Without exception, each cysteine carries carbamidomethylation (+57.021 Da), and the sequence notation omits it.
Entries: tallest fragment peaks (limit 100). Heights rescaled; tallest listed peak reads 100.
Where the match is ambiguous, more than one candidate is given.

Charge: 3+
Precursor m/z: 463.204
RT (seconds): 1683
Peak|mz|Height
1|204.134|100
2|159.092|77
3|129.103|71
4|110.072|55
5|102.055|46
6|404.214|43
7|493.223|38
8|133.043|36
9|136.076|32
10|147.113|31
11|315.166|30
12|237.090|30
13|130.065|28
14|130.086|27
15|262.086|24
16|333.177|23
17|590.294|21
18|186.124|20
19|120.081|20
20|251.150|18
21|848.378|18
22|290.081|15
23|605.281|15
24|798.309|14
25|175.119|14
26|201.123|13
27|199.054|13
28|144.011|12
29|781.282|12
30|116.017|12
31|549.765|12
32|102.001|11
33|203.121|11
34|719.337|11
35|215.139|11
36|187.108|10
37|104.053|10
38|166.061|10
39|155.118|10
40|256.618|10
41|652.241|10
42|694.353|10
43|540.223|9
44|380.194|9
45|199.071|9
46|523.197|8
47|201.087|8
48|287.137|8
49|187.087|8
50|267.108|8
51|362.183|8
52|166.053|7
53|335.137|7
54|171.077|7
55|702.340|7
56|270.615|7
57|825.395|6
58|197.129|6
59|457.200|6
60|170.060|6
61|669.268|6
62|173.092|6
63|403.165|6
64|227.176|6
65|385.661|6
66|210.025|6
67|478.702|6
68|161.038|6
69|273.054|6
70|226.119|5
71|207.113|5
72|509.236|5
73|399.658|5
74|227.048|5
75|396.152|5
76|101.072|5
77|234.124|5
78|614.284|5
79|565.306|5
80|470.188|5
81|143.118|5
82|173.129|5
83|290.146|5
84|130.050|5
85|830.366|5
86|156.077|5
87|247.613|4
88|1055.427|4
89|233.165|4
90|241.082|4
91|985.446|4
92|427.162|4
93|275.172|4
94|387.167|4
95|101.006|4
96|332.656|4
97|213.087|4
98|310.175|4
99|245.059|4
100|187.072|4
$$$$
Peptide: CEIHEEWAEGK
Confidence: 0.99
Competing matches: nothing close
Bond coverage: 10 of 10
Measured neutral mass: 1386.590 Da
Residues whose order the peaks leave open: none
Ion assignments: 102.055 [imm(E)], 110.072 [imm(H)], 129.103 [y1-18], 130.086 [y1-17], 133.043 [a1], 147.113 [y1], 159.092 [imm(W)], 173.092 [internal-AE-28], 186.124 [y2-18], 187.072 [internal-EG], 187.108 [y2-17], 201.087 [internal-AE], 204.134 [y2], 251.150 [internal-IH], 262.086 [a2], 267.108 [internal-HE], 270.615 [b4^2], 287.137 [y5-17^2], 290.081 [b2], 315.166 [y3-18], 333.177 [y3], 335.137 [b5^2], 362.183 [internal-EIH-18], 380.194 [internal-EIH], 387.167 [internal-EWA], 396.152 [internal-HEE], 399.658 [b6^2], 403.165 [b3], 404.214 [y4], 457.200 [precursor-18^3], 493.223 [y8^2], 509.236 [internal-EIHE], 540.223 [b4], 549.765 [y9^2], 590.294 [y5], 605.281 [y10-18^2], 614.284 [y10^2], 669.268 [b5], 719.337 [y6], 798.309 [b6], 830.366 [y7-18], 848.378 [y7], 985.446 [y8], 1055.427 [b8]

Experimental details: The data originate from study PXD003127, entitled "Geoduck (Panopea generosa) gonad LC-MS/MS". Gonad tissue sonicated in 6 M urea, reduced (TCEP), alkylated (iodoacetamide), trypsin digested, desalted on Macrospin C18; 90 min C18 nanoLC gradient on Q Exactive HF, data-dependent MS/MS, technical triplicates. The sample: organism: Panopea generosa; material: gonad. Digestion protease: trypsin. Ion dissociation was performed by HCD.